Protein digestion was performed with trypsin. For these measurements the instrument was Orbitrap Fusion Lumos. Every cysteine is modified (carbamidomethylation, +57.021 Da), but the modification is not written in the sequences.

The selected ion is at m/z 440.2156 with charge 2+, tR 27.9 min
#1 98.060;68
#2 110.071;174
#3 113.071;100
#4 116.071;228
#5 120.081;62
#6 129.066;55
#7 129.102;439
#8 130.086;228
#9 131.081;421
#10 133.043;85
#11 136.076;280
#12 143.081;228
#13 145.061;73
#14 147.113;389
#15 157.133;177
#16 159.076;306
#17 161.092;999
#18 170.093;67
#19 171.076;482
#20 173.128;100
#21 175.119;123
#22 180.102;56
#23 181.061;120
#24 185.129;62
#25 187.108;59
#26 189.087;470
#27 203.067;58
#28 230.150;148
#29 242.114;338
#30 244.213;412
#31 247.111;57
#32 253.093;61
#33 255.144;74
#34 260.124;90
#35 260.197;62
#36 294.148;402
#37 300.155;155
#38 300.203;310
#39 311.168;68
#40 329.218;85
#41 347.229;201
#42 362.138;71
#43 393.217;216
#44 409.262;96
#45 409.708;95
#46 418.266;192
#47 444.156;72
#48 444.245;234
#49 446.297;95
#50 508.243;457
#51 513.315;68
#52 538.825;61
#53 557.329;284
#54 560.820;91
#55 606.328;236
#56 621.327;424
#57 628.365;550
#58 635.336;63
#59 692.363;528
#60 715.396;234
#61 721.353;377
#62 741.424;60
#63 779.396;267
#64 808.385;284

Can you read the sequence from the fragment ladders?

The precursor is at m/z 440.2156, its charge is 2+, and its neutral mass is 878.417 Da.

y ladder (C-terminus first), start = water + proton (19.018):
y1 147.113: +128.095 = K
y2 260.197: +113.084 = L/I
y3 347.229: +87.032 = S
y4 446.297: +99.068 = V
y5 606.328: +160.031 = C(+57.02)
y6 721.353: +115.025 = D
y7 808.385: +87.032 = S
Between the last y ion and the whole peptide (MH+): 71.04 = A

So the match is ASDCVSIK, and its mass works out to 878.417 Da. Telling L from I takes more than these masses.

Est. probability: 99%
Peak assignments:
129.102  y1-H2O
131.081  a2
147.113  y1
721.353  y6
159.076  b2
808.385  y7
606.328  y5
130.086  y1-NH3
347.229  y3
446.297  y4
329.218  y3-H2O
133.043  imm(C(cam))
260.197  y2
Looks chimeric with: TSAIDVM[+15.9949]K (2+), giving b2 189.087, b3 260.124, y2 294.148, y3 393.217, y4 508.243, y5 621.327, y6 692.363, y7 779.396